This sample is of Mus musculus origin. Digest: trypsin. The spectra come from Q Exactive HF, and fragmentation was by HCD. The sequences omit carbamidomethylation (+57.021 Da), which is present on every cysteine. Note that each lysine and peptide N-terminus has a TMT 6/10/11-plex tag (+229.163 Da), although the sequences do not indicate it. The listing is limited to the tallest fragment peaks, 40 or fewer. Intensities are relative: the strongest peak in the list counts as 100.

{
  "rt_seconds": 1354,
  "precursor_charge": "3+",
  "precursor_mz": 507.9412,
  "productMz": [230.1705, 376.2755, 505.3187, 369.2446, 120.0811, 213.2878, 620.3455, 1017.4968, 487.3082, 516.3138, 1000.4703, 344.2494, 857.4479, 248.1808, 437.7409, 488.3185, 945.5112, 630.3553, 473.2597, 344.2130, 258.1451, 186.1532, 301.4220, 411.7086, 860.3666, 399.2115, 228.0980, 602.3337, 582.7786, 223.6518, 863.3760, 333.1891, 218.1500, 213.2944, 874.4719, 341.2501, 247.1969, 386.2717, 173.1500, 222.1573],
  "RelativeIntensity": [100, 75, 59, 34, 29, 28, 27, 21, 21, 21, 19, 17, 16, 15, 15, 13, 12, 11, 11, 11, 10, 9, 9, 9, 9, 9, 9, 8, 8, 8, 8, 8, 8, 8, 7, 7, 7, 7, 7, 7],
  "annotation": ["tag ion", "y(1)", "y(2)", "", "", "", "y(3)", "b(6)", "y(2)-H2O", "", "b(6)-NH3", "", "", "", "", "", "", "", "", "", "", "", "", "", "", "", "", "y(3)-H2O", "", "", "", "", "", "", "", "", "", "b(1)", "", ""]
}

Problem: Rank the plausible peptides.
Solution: {"REQQMDEK": "very strong"}

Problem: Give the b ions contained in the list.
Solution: b1 and b6.